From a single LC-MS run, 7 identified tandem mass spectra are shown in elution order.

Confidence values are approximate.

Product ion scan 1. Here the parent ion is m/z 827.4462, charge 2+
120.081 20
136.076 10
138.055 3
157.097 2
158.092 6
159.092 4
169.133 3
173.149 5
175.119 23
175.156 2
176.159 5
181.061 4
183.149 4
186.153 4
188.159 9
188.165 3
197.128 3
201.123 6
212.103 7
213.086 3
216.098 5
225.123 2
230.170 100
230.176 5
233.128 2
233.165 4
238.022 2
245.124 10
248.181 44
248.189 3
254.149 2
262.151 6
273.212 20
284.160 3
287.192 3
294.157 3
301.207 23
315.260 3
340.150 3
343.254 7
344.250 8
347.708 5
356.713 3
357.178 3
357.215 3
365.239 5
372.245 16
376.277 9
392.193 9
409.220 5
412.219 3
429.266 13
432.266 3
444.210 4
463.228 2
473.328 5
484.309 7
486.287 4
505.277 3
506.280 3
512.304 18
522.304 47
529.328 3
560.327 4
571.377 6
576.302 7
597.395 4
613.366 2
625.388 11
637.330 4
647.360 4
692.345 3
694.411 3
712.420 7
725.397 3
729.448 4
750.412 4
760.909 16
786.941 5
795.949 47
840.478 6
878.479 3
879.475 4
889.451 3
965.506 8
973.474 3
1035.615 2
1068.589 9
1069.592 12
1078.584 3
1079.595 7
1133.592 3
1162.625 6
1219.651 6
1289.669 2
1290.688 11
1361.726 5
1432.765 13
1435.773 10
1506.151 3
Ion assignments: imm(F) at 120.081, y1-NH3+ at 158.092, y1+ at 175.119, whole tag at 230.170, y2-NH3+ at 245.124, y2+ at 262.151, a1+ at 273.212, b1+ at 301.207, a2+ at 344.250, int(QLD) at 357.178, b2+ at 372.245, y3-NH3+ at 392.193, y3+ at 409.220, b3+ at 429.266, int(SQLD) at 444.210, y4-NH3+ at 505.277, b4-CH4SO+ at 512.304, y4+ at 522.304, b4+ at 576.302, b5-CH4SO+ at 625.388, y5+ at 637.330, b6-CH4SO+ at 712.420, y6+ at 750.412, b7-CH4SO+ at 840.478, y7+ at 878.479, y8+ at 965.506, b9-CH4SO+ at 1068.589, b9-CH4SO+ 13C at 1069.592, y9+ at 1078.584
Top hit: [TMT6plex]-AAGM[Oxidation]LSQLDLFSR 0.99
Intensity explained: 50%

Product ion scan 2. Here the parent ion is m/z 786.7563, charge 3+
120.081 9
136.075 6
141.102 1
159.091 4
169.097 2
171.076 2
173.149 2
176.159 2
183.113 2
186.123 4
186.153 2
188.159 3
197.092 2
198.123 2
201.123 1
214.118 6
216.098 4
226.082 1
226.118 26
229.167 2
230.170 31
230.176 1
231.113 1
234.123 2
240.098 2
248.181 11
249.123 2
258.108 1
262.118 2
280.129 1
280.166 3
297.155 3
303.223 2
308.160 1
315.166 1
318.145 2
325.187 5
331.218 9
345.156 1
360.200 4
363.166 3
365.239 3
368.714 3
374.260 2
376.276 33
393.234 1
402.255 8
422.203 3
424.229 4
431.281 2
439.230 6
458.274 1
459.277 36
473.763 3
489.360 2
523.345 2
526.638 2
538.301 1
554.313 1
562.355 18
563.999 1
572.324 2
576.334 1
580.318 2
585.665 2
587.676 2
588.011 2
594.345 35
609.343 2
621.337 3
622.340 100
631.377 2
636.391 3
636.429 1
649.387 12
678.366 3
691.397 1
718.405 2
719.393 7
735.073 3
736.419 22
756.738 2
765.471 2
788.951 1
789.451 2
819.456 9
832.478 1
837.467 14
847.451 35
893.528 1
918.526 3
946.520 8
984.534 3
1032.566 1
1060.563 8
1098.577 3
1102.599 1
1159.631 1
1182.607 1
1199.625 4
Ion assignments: imm(F) at 120.081, imm(Y) at 136.075, imm(W) at 159.091, int(VT-H2O) at 183.113, int(VN-CO) at 186.123, int(PQ-CO) at 198.123, int(VT) at 201.123, int(VN) at 214.118, int(TN) at 216.098, int(PQ) at 226.118, whole tag at 230.170, int(FT-H2O) at 231.113, int(NF-CO) at 234.123, int(FT) at 249.123, int(NF) at 262.118, int(NVT-H2O) at 297.155, a1+ at 303.223, int(NVT) at 315.166, int(GYP) at 318.145, int(PQV) at 325.187, b1+ at 331.218, int(TNF-H2O) at 345.156, y4-NH3++ at 360.200, int(TNF) at 363.166, y4++ at 368.714, a2+ at 374.260, y1+ at 376.276, b2+ at 402.255, a3+ at 431.281, int(PQVN) at 439.230, b3+ at 459.277, int(PQVNV) at 538.301, y2+ at 562.355, a4+ at 594.345, b4+ at 622.340, y3-H2O+ at 631.377, y3+ at 649.387, a5+ at 691.397, y4-H2O+ at 718.405, b5+ at 719.393, y4+ at 736.419, y5-H2O+ at 819.456, y5+ at 837.467, b6+ at 847.451, a7+ at 918.526, b7+ at 946.520, y6+ at 984.534, a8+ at 1032.566, b8+ at 1060.563, y7+ at 1098.577, b9+ at 1159.631, y8-NH3+ at 1182.607, y8+ at 1199.625
Top hit: [TMT6plex]-TAGYPQVNVTNFTSSWK[TMT6plex] 0.99
Intensity explained: 84%

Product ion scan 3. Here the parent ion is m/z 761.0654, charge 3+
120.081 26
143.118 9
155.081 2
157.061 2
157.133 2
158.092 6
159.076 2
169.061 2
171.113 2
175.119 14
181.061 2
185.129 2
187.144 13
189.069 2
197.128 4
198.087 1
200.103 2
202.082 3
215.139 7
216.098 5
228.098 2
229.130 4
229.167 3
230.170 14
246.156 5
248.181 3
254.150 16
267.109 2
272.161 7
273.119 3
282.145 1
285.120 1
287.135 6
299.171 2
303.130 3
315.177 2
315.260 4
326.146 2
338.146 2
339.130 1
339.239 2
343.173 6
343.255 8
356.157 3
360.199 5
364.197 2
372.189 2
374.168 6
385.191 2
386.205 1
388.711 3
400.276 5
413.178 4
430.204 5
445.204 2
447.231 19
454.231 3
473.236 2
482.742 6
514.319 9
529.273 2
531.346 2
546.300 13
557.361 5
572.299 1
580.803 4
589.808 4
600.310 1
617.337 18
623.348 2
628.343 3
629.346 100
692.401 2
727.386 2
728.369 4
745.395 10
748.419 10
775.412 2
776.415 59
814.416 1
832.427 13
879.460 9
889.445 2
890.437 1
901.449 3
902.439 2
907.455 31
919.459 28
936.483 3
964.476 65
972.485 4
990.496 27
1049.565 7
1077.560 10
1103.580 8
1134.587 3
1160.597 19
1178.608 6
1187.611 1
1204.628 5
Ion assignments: imm(F) at 120.081, int(GL-CO) at 143.118, int(LA-CO) at 157.133, y1-NH3+ at 158.092, int(AS) at 159.076, int(GL) at 171.113, y1+ at 175.119, int(LA) at 185.129, int(LT-CO) at 187.144, int(MG) at 189.069, int(LT-H2O) at 197.128, int(SQ-H2O) at 198.087, int(QA) at 200.103, int(SN) at 202.082, int(LT) at 215.139, int(SQ) at 216.098, y2-NH3+ at 229.130, whole tag at 230.170, y2+ at 246.156, int(GLT-H2O) at 254.150, int(GLT) at 272.161, int(SNA) at 273.119, int(SSQ-H2O) at 285.120, int(SQA) at 287.135, int(QAV) at 299.171, int(SSQ) at 303.130, a1+ at 315.260, y3-NH3+ at 343.173, b1+ at 343.255, y3+ at 360.199, y7-H2O++ at 364.197, int(AVSN) at 372.189, int(ASSQ) at 374.168, int(SQAV) at 386.205, b2+ at 400.276, y4-NH3+ at 430.204, y4+ at 447.231, b3+ at 514.319, y5-NH3+ at 529.273, y5+ at 546.300, y6-NH3+ at 600.310, y6+ at 617.337, b4+ at 629.346, y7-H2O+ at 727.386, y7-NH3+ at 728.369, y7+ at 745.395, a5+ at 748.419, b5+ at 776.415, y8-H2O+ at 814.416, y8+ at 832.427, a6+ at 879.460, b6-H2O+ at 889.445, b6-NH3+ at 890.437, y9-H2O+ at 901.449, y9-NH3+ at 902.439, b6+ at 907.455, y9+ at 919.459, a7+ at 936.483, b7+ at 964.476, y10-H2O+ at 972.485, y10+ at 990.496, a8+ at 1049.565, b8+ at 1077.560, y11+ at 1103.580, b9-H2O+ at 1160.597, b9+ at 1178.608, y12-NH3+ at 1187.611, y12+ at 1204.628
Top hit: [TMT6plex]-LGNDFMGLTLASSQAVSNAR 0.99
Intensity explained: 90%

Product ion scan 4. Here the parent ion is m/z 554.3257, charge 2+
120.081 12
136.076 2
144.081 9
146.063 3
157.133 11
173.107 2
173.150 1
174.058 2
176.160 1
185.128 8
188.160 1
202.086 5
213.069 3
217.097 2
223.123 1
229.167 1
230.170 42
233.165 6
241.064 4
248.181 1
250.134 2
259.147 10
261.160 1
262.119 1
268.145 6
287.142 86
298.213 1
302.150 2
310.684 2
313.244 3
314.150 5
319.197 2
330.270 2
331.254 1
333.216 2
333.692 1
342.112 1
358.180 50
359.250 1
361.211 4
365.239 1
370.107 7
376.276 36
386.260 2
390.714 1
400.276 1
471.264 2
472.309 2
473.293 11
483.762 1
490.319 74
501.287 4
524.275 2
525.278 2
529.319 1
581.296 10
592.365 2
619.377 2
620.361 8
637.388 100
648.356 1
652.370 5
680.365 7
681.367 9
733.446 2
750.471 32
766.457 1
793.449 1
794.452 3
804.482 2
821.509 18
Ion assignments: imm(F) at 120.081, a1+ at 146.063, int(IA-CO) at 157.133, b1+ at 174.058, int(IA) at 185.128, whole tag at 230.170, int(LF-CO) at 233.165, a2+ at 259.147, int(LF) at 261.160, int(FN) at 262.119, b2+ at 287.142, int(IAL) at 298.213, b3+ at 358.180, y1-NH3+ at 359.250, y1+ at 376.276, b4+ at 471.264, y2-H2O+ at 472.309, y2-NH3+ at 473.293, y2+ at 490.319, y3-H2O+ at 619.377, y3-NH3+ at 620.361, y3+ at 637.388, y4-NH3+ at 733.446, y4+ at 750.471, y5-NH3+ at 804.482, y5+ at 821.509
Top hit: [Acetyl]-MIALFNK[TMT6plex] 0.99
Intensity explained: 81%

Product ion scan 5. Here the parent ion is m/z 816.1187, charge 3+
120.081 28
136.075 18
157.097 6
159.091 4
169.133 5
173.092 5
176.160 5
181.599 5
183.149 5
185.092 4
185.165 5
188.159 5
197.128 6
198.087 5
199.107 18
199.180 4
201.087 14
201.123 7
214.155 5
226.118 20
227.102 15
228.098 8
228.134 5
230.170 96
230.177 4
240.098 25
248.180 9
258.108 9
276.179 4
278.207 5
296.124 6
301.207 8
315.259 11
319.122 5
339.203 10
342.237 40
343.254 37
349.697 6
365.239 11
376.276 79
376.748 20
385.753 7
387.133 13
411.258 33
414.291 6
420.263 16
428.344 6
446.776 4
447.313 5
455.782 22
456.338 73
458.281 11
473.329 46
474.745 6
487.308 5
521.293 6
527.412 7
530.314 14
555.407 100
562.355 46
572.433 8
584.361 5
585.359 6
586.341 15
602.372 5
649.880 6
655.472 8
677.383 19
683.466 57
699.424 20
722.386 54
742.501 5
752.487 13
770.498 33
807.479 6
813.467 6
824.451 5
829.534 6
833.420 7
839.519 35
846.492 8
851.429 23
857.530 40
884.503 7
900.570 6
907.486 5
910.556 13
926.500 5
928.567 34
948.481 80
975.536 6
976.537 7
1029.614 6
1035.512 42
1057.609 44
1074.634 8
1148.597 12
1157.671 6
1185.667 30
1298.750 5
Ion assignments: int(SP-CO) at 157.097, imm(W) at 159.091, int(AE-CO) at 173.092, int(SP) at 185.092, int(PE-CO) at 199.107, int(AE) at 201.087, int(LS) at 201.123, int(PE) at 227.102, int(VQ) at 228.134, whole tag at 230.170, int(EQ-H2O) at 240.098, int(EQ) at 258.108, a1+ at 315.259, b1+ at 343.254, y1+ at 376.276, int(PEC[Carbamidomethyl]) at 387.133, int(LLSP) at 411.258, a2+ at 428.344, b2+ at 456.338, y5++ at 474.745, a3+ at 527.412, b3+ at 555.407, y2+ at 562.355, a4+ at 655.472, b4+ at 683.466, y3+ at 722.386, a5+ at 742.501, b5-H2O+ at 752.487, b5+ at 770.498, a6+ at 829.534, y4-H2O+ at 833.420, b6-H2O+ at 839.519, y4+ at 851.429, b6+ at 857.530, a7+ at 900.570, b7-H2O+ at 910.556, b7+ at 928.567, y5+ at 948.481, a8+ at 1029.614, y6+ at 1035.512, b8+ at 1057.609, y7+ at 1148.597, a9+ at 1157.671, b9+ at 1185.667, b10+ at 1298.750
Top hit: [TMT6plex]-LLVQSSAEQLLSPEC[Carbamidomethyl]WK[TMT6plex] 0.99
Intensity explained: 69%

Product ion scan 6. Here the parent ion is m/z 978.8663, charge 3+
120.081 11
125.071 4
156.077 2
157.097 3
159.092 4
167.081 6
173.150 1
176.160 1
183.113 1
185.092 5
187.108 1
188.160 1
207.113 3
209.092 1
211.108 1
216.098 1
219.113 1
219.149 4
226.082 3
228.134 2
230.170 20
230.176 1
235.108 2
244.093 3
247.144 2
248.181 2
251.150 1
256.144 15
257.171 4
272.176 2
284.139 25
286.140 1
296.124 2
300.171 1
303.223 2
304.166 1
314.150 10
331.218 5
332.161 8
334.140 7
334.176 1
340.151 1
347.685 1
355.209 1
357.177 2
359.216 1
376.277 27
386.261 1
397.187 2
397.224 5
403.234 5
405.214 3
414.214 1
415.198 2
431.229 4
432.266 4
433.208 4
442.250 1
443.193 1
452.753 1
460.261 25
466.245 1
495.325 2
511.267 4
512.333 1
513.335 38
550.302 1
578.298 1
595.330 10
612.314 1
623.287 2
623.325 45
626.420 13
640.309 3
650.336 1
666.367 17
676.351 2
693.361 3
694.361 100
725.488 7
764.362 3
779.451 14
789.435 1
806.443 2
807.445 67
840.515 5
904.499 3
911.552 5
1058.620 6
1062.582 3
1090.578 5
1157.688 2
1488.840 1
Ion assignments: imm(F) at 120.081, int(PS-CO) at 157.097, imm(W) at 159.092, int(PS-H2O) at 167.081, int(PS) at 185.092, int(YA-CO) at 207.113, int(NE-CO) at 216.098, int(FA) at 219.113, int(FV-CO) at 219.149, int(NE-H2O) at 226.082, int(LN) at 228.134, whole tag at 230.170, int(YA) at 235.108, int(NE) at 244.093, int(FV) at 247.144, int(IH) at 251.150, int(PW-CO) at 256.144, y2++ at 257.171, int(WL-CO) at 272.176, int(PW) at 284.139, int(ADV) at 286.140, int(WL) at 300.171, a1+ at 303.223, int(PSF-H2O) at 314.150, b1+ at 331.218, int(PSF) at 332.161, int(FAD) at 334.140, int(SFV) at 334.176, int(LNE) at 357.177, y1+ at 376.277, int(IPW) at 397.224, int(WLN) at 414.214, int(PSFV) at 431.229, a2+ at 432.266, int(VFAD) at 433.208, b2-H2O+ at 442.250, b2+ at 460.261, y2-H2O+ at 495.325, int(PWLN) at 511.267, y2+ at 513.335, int(PSFVF) at 578.298, a3+ at 595.330, b3+ at 623.325, y3+ at 626.420, int(PWLNE) at 640.309, a4+ at 666.367, b4-H2O+ at 676.351, b4+ at 694.361, y4+ at 725.488, a5+ at 779.451, b5-H2O+ at 789.435, b5+ at 807.445, y5+ at 840.515, b6+ at 904.499, y6+ at 911.552, y7+ at 1058.620, a7+ at 1062.582, b7+ at 1090.578, y8+ at 1157.688, y11+ at 1488.840
Top hit: [TMT6plex]-TEYAIPWLNEPSFVFADVIHK[TMT6plex] 0.99
Intensity explained: 91%

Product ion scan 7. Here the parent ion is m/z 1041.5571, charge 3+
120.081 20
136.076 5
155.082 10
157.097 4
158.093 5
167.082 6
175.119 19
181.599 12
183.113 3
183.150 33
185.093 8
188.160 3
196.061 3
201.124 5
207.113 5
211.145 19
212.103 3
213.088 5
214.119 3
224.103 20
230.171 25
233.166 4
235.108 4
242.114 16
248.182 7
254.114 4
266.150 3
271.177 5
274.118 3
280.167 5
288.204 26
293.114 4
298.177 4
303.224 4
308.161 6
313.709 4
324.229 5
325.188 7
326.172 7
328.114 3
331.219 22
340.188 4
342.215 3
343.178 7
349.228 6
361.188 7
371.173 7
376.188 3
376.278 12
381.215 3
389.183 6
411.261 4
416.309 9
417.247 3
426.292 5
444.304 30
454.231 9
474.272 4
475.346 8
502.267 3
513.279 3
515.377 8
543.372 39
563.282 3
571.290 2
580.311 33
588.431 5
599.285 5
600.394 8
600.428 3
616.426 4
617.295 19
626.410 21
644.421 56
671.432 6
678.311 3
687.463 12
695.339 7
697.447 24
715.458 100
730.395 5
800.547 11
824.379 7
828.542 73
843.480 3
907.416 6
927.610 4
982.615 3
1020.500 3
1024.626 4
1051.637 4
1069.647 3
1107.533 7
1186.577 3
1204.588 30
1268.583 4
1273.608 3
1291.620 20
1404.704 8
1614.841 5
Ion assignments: imm(F) at 120.081, imm(Y) at 136.076, int(PG) at 155.082, int(SP-CO) at 157.097, y1-NH3+ at 158.093, int(SP-H2O) at 167.082, y1+ at 175.119, int(VT-H2O) at 183.113, int(LP-CO) at 183.150, int(SP) at 185.093, int(VT) at 201.124, int(SF-CO) at 207.113, int(LP) at 211.145, int(DP) at 213.088, int(PGS-H2O) at 224.103, whole tag at 230.171, int(SF) at 235.108, int(PGS) at 242.114, y2-NH3+ at 271.177, int(LSP-H2O) at 280.167, y2+ at 288.204, int(YE) at 293.114, int(LSP) at 298.177, a1+ at 303.224, int(PLL) at 324.229, int(LDP) at 326.172, b1+ at 331.219, int(FLD) at 376.188, int(PGSF) at 389.183, int(PLLS) at 411.261, a2+ at 416.309, y3+ at 417.247, b2-H2O+ at 426.292, b2+ at 444.304, int(PGSFL) at 502.267, a3+ at 515.377, b3+ at 543.372, y4-NH3+ at 563.282, y4+ at 580.311, a4+ at 616.426, int(PGSFLD) at 617.295, b4-H2O+ at 626.410, b4+ at 644.421, y11++ at 678.311, a5+ at 687.463, y5+ at 695.339, b5-H2O+ at 697.447, b5+ at 715.458, a6+ at 800.547, y6+ at 824.379, b6+ at 828.542, y7-CH4SO+ at 907.416, b8+ at 982.615, y8-CH4SO+ at 1020.500, b9-H2O+ at 1051.637, b9+ at 1069.647, y9-CH4SO+ at 1107.533, y10-CH4SO+ at 1204.588, y10+ at 1268.583, y11-CH4SO+ at 1291.620, y12-CH4SO+ at 1404.704, y14-CH4SO+ at 1614.841
Top hit: [TMT6plex]-TIVTALPGSFLDPLLSPSLM[Oxidation]EDYELR 0.99
Intensity explained: 82%

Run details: The origin of the sample is Rattus norvegicus. The sample: material: whole brain. The digest was prepared with trypsin. MS2 spectra: HCD, acquired on Orbitrap Fusion.